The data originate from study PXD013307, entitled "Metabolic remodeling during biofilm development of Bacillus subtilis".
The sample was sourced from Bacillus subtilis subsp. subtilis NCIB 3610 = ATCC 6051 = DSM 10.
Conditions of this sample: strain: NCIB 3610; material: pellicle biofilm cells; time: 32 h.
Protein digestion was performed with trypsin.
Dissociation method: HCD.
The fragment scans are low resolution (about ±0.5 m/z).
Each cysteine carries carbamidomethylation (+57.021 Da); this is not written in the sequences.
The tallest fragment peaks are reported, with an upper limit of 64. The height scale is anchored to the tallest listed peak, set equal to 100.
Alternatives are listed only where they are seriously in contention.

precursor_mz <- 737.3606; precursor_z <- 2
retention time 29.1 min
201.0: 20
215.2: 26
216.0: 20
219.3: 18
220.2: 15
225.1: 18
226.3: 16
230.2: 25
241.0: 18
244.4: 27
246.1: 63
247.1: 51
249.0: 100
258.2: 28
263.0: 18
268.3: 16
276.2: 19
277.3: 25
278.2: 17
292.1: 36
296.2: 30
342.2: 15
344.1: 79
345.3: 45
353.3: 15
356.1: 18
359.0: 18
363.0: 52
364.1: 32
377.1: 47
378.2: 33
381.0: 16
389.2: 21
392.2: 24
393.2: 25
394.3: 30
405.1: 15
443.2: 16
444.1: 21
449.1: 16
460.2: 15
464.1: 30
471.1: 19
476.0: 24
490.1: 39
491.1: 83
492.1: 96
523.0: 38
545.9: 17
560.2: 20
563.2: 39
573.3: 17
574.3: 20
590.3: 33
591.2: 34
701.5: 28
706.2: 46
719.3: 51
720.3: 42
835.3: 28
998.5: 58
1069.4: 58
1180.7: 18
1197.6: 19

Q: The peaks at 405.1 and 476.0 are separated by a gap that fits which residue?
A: Gap 70.9: alanine (A), residue mass 71.0.

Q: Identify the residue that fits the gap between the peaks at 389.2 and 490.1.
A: That is a gap of 100.9, so it matches threonine (T) (residue mass 101.0).

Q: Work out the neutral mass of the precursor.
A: That works out to 1472.707 Da: (m/z − 1.00728) × 2.

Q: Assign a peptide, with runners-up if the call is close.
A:
1. IYQAYESETLEK [99%]

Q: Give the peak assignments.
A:
a2	249.0
y2	276.2
b2	277.3
a3	377.1
y3	389.2
b3	405.1
b4	476.0
y4	490.1
y6	706.2
y7	835.3
y8	998.5
y9	1069.4
y10	1197.6

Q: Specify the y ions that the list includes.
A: y2, y3, y4, y6, y7, y8, y9 and y10.

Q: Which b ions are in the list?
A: b2, b3 and b4.